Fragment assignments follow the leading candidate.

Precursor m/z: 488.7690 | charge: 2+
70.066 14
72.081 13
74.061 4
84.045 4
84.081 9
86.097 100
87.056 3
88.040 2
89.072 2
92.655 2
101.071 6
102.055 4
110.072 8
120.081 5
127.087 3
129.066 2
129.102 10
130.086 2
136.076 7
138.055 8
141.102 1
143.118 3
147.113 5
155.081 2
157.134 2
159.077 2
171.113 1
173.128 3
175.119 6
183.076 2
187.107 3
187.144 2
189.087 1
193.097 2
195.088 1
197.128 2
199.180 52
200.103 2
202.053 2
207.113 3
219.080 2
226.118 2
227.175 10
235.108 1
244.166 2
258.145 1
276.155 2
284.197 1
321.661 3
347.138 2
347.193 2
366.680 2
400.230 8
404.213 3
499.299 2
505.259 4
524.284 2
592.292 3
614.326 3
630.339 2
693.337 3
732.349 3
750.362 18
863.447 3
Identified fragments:
  147.113 y1 +K
  276.155 y2 +E
  347.193 y3 +A
  404.213 y4 +G
  505.259 y5 +T
  592.292 y6 +S
  693.337 y7 +T
  750.362 y8 +G
  863.447 y9 +L
  227.175 b2 +LL
  284.197 b3 +G
  630.339 b7
  129.102 y1-H2O
  130.086 y1-NH3
  258.145 y2-H2O
  732.349 y8-H2O
  366.680 y8-H2O++
  199.180 a2
  101.071 int GA-CO
  129.066 int GA
  143.118 int LG-CO
  159.077 int GT
  171.113 int LG
  189.087 int TS
  74.061 imm T
  84.045 imm E-H2O
  84.081 imm K-NH3
  86.097 imm L/I
  102.055 imm E
Top hit: LLGTSTGAEK [high, 99%]
Mods: none | Chemical formula: C41H73N11O16 | Matched intensity: 68% | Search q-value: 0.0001 | Organism: Sparus aurata | Observed mass: 975.523 Da

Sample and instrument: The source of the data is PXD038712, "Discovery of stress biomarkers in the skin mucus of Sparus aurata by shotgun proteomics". The origin of the sample is Sparus aurata. Conditions of this sample: material: skin mucus; treatment: hypoxia. Protease used: trypsin. Mass spectrometer used: Q Exactive.